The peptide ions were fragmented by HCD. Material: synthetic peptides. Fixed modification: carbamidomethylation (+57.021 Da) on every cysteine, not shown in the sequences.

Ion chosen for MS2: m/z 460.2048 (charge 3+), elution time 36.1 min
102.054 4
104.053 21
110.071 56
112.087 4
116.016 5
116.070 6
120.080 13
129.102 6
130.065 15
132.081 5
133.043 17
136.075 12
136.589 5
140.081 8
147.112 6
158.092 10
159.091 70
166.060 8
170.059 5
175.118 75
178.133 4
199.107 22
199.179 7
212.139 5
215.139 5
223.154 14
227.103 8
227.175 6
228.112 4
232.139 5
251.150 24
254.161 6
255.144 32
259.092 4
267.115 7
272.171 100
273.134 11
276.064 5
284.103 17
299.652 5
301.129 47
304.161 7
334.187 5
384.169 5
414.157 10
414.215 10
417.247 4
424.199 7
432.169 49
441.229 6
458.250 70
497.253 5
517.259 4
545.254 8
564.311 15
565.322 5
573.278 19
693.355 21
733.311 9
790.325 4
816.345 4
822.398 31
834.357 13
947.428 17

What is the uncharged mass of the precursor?
That works out to 1377.593 Da: (m/z − 1.00728) × 3.

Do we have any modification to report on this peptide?
No, none.

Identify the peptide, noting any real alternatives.
MYHLTCDWPR
Confidence: confident

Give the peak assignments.
175.12 [y1]; 272.17 [y2]; 136.59 [y2 2+]; 458.25 [y3]; 573.28 [y4]; 733.31 [y5]; 834.36 [y6]; 432.17 [b3]; 545.25 [b4]; 273.13 [b4 2+]; 158.09 [y1-NH3]; 254.16 [y2-H2O]; 255.14 [y2-NH3]; 441.23 [y3-NH3]; 816.35 [y6-H2O]; 414.16 [b3-H2O]; 267.12 [a2]; 517.26 [a4]; 215.14 [int LT]; 223.15 [int HL-CO]; 251.15 [int HL]; 276.06 [int CD]; 301.13 [int YH]; 414.22 [int YHL]; 104.05 [imm. M]; 110.07 [imm. H]; 112.09 [imm. R-NH3]; 133.04 [imm. C(cam)]; 136.08 [imm. Y]; 159.09 [imm. W]